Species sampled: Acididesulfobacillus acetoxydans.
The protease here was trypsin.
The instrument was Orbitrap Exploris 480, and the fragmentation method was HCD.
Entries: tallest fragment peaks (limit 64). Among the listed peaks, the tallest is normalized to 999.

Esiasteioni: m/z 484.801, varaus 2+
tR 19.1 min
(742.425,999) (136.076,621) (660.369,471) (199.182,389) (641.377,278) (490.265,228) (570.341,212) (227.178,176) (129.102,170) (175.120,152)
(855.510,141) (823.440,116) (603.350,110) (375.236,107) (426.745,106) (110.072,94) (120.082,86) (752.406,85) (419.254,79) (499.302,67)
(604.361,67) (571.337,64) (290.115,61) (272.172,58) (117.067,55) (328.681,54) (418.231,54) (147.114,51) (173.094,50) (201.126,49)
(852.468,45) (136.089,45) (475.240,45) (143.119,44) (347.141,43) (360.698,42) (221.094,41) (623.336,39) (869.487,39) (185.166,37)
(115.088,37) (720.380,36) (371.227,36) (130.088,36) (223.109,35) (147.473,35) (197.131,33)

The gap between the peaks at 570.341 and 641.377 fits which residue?
Observed 71.036, residue mass 71.037, matched to alanine (A).

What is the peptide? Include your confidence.
#1 ILTAANLPR [0.99]

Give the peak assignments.
ion	m/z
y1	175.120
y2	272.172
y4	499.302
y5	570.341
y6	641.377
y7	742.425
y8	855.510
b2	227.178
y8-H2O++	419.254
a2	199.182
int TA	173.094
Likely also present: GSYGIDISR (2+, m/z 484.25): y3 375.236, y4 490.265, y5 603.350, y6 660.369, y7 823.440